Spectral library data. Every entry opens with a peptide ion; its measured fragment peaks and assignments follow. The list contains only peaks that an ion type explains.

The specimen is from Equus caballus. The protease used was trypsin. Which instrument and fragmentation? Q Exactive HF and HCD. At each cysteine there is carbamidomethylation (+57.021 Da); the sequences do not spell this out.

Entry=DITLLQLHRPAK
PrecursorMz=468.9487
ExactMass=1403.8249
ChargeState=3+
No.	m/e	RelativeIntensity	Ion
1	147.113	74	y1
2	187.144	200	IT-CO internal
3	201.123	1000	a2
4	215.140	175	IT internal
5	218.150	31	y2
6	229.118	88	b2
7	242.150	75	LQ internal
8	312.156	30	b3-H2O
9	315.204	73	y3
10	328.225	36	ITL internal
11	330.164	31	b3
12	355.233	24	LLQ internal
13	416.744	69	y7-NH3++
14	425.256	64	y7++
15	456.284	41	TLLQ internal
16	471.303	78	y4
17	481.798	263	y8++
18	529.832	26	y9-NH3++
19	538.337	130	y9++
20	579.861	27	y10-H2O++
21	588.864	524	y10++
22	608.362	207	y5
23	721.449	176	y6
24	849.500	144	y7
25	962.592	97	y8
Est. probability: 99%

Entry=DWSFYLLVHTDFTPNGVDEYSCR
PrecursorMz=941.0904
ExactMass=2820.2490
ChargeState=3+
No.	m/e	RelativeIntensity	Ion
1	212.104	130	PN internal
2	269.124	96	PNG internal
3	274.119	621	a2
4	277.157	56	YL internal
5	284.103	178	b2-H2O
6	302.113	386	b2
7	371.134	237	b3-H2O
8	389.146	181	b3
9	398.172	91	SFY internal
10	422.181	122	y3
11	511.255	72	SFYL internal
12	518.206	135	b4-H2O
13	584.248	62	WSFY internal
14	585.244	223	y4
15	589.751	81	y10-H2O++
16	590.243	107	y10-NH3++
17	598.754	672	y10++
18	649.284	90	y11++
19	714.284	256	y5
20	812.358	80	b6
21	829.315	570	y6
22	890.380	63	y15-H2O++
23	890.867	76	y15-NH3++
24	899.377	188	y15++
25	925.448	79	b7
26	928.384	107	y7
27	948.911	68	y16++
28	985.406	382	y8
29	1062.000	74	y18++
30	1099.447	263	y9
31	1143.536	130	y19++
32	1161.566	60	b9
33	1179.478	93	y10-NH3
34	1196.501	1000	y10
35	1217.063	105	y20++
36	1252.084	103	y21-NH3++
37	1260.582	148	y21++
38	1261.075	265	y21++ 13C
39	1297.547	177	y11
40	1377.641	95	b11
41	1444.638	107	y12
42	1524.716	78	b12
43	1559.659	119	y13
44	1607.750	100	b13-H2O
45	1625.765	130	b13
46	1660.710	137	y14
47	1797.762	112	y15
Est. probability: 99%

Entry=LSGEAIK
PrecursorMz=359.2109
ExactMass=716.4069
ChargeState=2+
No.	m/e	RelativeIntensity	Ion
1	84.044	58	E-H2O immonium
2	84.081	73	K-NH3 immonium
3	86.096	1000	L/I immonium
4	101.107	28	K immonium
5	102.055	47	E immonium
6	129.102	193	y1-H2O
7	130.086	112	y1-NH3
8	147.113	420	y1
9	157.134	70	AI-CO internal
10	173.129	140	a2
11	185.129	60	AI internal
12	201.124	59	b2
13	258.108	62	GEA internal
14	258.143	32	b3
15	260.196	124	y2
16	331.232	134	y3
17	345.140	122	SGEA internal
18	517.299	171	y5
19	587.303	37	y6-NH3
20	604.329	469	y6
Est. probability: 98%

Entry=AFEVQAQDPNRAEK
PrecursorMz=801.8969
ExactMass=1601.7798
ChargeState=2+
No.	m/e	RelativeIntensity	Ion
1	191.118	653	a2
2	219.113	951	b2
3	276.155	63	y2
4	339.166	79	EVQ-H2O internal
5	348.155	877	b3
6	357.177	80	EVQ internal
7	419.230	74	a4
8	443.186	108	QAQD internal
9	447.223	195	b4
10	575.286	68	b5
11	714.389	1000	y6
12	812.385	72	y7-NH3
13	829.417	124	y7
14	957.479	134	y8
15	1028.510	279	y9
16	1139.542	63	y10-NH3
17	1156.578	145	y10
Est. probability: 99%

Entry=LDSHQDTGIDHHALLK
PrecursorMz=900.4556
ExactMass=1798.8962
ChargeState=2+
No.	m/e	RelativeIntensity	Ion
1	225.099	480	SH internal
2	260.197	331	y2
3	373.281	506	y3
4	425.216	558	a4
5	435.201	253	b4-H2O
6	444.322	583	y4
7	453.208	607	b4
8	459.250	142	HHAL internal
9	581.267	592	b5
10	581.380	463	y5
11	674.354	167	y12++
12	678.804	428	b12++
13	696.298	626	b6
14	705.313	184	b13-H2O++
15	705.818	209	b13-NH3++
16	714.319	908	b13++
17	718.435	903	y6
18	742.886	660	y13++
19	761.857	312	b14-H2O++
20	770.864	889	b14++
21	777.390	204	y14-H2O++
22	777.898	241	y14-NH3++
23	786.402	903	y14++
24	797.348	250	b7
25	827.406	710	b15++
26	833.472	395	y7
27	854.369	209	b8
28	891.463	640	prec-H2O++
29	891.952	1000	prec-NH3++
30	967.460	203	b9
31	1003.571	400	y9
32	1082.480	526	b10
33	1104.621	443	y10
34	1202.622	182	y11-NH3
35	1330.688	377	y12-NH3
36	1347.715	436	y12
37	1356.589	250	b12
38	1427.639	160	b13
Est. probability: 99%

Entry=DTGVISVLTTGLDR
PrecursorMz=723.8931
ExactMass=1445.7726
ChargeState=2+
No.	m/e	RelativeIntensity	Ion
1	175.120	369	y1
2	189.087	146	a2
3	199.071	281	b2-H2O
4	217.082	306	b2
5	256.093	1000	b3-H2O
6	274.103	940	b3
7	345.177	661	a4
8	373.172	805	b4
9	460.258	178	y4
10	561.303	185	y5
11	662.347	497	y6
12	775.433	766	y7
13	874.499	271	y8
14	961.534	955	y9
15	1074.620	617	y10
Est. probability: 99%